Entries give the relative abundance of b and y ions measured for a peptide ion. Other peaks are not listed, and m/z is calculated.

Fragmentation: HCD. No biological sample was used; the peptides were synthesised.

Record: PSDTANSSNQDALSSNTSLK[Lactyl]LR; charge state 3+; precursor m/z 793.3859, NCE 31
(175.119 42) y1
(185.092 7) b2
(288.203 24) y2
(300.119 18) b3
(344.721 1) y5++
(395.245 1) y6++
(401.167 18) b4
(472.204 23) b5
(488.319 23) y3
(539.299 1) y9++
(586.247 46) b6
(601.403 28) y4
(673.279 22) b7
(688.435 50) y5
(760.311 10) b8
(789.483 46) y6
(874.354 12) b9
(903.526 27) y7
(989.495 3) y18++
(990.558 36) y8
(1002.412 6) b10
(1077.590 100) y9
(1102.519 1) b21++
(1117.439 12) b11
(1188.476 21) b12
(1190.674 16) y10
(1261.711 4) y11
(1301.560 2) b13
(1376.738 4) y12
(1504.797 1) y13
(1618.839 2) y14
(1705.871 1) y15

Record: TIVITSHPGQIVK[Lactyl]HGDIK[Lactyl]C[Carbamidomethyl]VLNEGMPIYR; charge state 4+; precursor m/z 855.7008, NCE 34
(175.119 29) y1
(215.139 51) b2
(274.663 15) y4++
(314.207 27) b3
(338.182 10) y2
(340.183 5) y5++
(425.245 4) b8++
(427.292 5) b4
(451.266 8) y3
(528.339 4) b5
(548.319 97) y4
(679.360 12) y5
(736.381 92) y6
(752.430 7) b7
(865.424 46) y7
(878.473 27) b16++
(935.015 20) b17++
(979.467 100) y8
(987.482 4) y16++
(1034.563 7) b10
(1035.073 44) b18++
(1092.551 44) y9
(1191.619 8) y10
(1193.616 25) y19++
(1246.715 6) b12
(1446.832 9) b13

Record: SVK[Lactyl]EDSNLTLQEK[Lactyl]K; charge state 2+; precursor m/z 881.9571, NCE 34
(147.113 28) y1
(187.108 16) b2
(347.229 100) y2
(387.224 80) b3
(476.271 46) y3
(516.266 8) b4
(604.330 66) y4
(644.325 7) b11++
(717.414 48) y5
(818.462 94) y6
(931.546 37) y7
(945.452 9) b8
(1045.589 27) y8
(1132.621 43) y9
(1247.648 82) y10
(1376.690 70) y11
(1576.806 10) y12

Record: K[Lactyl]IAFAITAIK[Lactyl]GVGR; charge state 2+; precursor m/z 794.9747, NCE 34
(175.119 15) y1
(232.140 12) y2
(314.207 27) b2
(385.245 39) b3
(388.230 12) y4
(532.313 5) b4
(588.346 11) y5
(603.350 4) b5
(701.430 11) y6
(772.468 16) y7
(873.515 56) y8
(986.599 41) y9
(1057.636 49) y10
(1204.705 51) y11
(1275.742 100) y12
(1388.826 9) y13

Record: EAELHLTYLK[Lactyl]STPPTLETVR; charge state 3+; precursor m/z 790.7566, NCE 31
(175.119 14) y1
(201.087 2) b2
(274.187 2) y2
(330.130 5) b3
(375.235 5) y3
(408.235 12) y7++
(443.214 1) b4
(456.761 58) y8++
(504.278 11) y4
(507.285 3) y9++
(580.273 8) b5
(693.357 16) b6
(707.401 1) y12++
(718.409 9) y6
(794.404 12) b7
(815.462 36) y7
(912.515 100) y8
(957.468 16) b8
(1013.563 5) y9
(1070.552 21) b9
(1085.591 2) y18++
(1098.575 1) b19++
(1270.668 11) b10
(1357.700 2) b11
(1458.747 1) b12

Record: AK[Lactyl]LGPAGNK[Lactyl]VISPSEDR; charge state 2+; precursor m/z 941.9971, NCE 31
(175.119 46) y1
(272.160 91) b2
(290.146 14) y2
(385.245 21) b3
(419.188 3) y3
(442.266 4) b4
(491.272 4) b9++
(506.221 5) y4
(603.273 48) y5
(610.356 8) b6
(690.305 100) y6
(721.368 14) y13++
(749.878 18) y14++
(781.420 5) b8
(803.389 62) y7
(806.420 9) y15++
(902.458 26) y8
(981.536 5) b9
(1080.605 1) b10
(1102.574 17) y9
(1216.617 8) y10
(1273.638 35) y11
(1280.721 2) b12
(1344.675 4) y12
(1441.728 28) y13
(1498.750 26) y14
(1611.834 14) y15